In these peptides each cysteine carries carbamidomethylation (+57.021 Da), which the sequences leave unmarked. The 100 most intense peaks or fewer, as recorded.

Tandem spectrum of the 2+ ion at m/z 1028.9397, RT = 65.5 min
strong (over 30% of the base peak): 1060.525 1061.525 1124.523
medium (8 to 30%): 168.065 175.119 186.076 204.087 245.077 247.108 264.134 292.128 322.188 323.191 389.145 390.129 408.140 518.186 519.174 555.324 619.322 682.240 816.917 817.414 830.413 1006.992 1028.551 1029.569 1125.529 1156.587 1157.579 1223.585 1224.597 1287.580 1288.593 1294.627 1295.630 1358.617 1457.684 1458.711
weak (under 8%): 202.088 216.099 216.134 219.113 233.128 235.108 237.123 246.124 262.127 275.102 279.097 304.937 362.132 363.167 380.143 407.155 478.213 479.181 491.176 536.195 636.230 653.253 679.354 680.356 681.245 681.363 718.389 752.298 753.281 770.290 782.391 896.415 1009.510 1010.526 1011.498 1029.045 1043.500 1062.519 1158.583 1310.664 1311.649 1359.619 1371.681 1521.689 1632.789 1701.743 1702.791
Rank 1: QYDEYAYPMNYPSM[Oxidation]LR 99%
Modified residues: oxidation on M14
Explained intensity: 61%
Bond coverage: 10 of 15
Source protein: Lipoxygenase domain-containing protein (DPMN_013206, A0A9D4S276)
Neutral mass: 2055.865 Da
Peaks accounted for: y(1) 175.119, a(2) 264.134, b(2)-NH3 275.102, b(2) 292.128, b(3)-H2O 389.145, b(3)-NH3 390.129, b(3) 407.155, YDE internal 408.140, b(4)-H2O 518.186, b(4)-NH3 519.174, b(4) 536.195, y(5)-CH4SO 555.324, y(5) 619.322, b(5)-H2O 681.245, b(5)-NH3 682.240, y(6)-CH4SO 718.389, b(6)-H2O 752.298, b(6)-NH3 753.281, b(6) 770.290, y(6) 782.391, y(7) 896.415, y(9)-CH4SO 1060.525, y(9)-CH4SO iso1 1061.525, y(9) 1124.523, y(9) iso1 1125.529, y(10)-CH4SO 1223.585, y(10)-CH4SO iso1 1224.597, y(10) 1287.580, y(10) iso1 1288.593, y(11)-CH4SO 1294.627, y(11)-CH4SO iso1 1295.630, y(11) 1358.617, y(11) iso1 1359.619, y(12)-CH4SO 1457.684, y(12) 1521.689, y(14)-CH4SO 1701.743

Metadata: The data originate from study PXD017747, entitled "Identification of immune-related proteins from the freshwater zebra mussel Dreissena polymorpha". Organism: Dreissena polymorpha. Digestion protease: trypsin. Instrument | Q Exactive HF.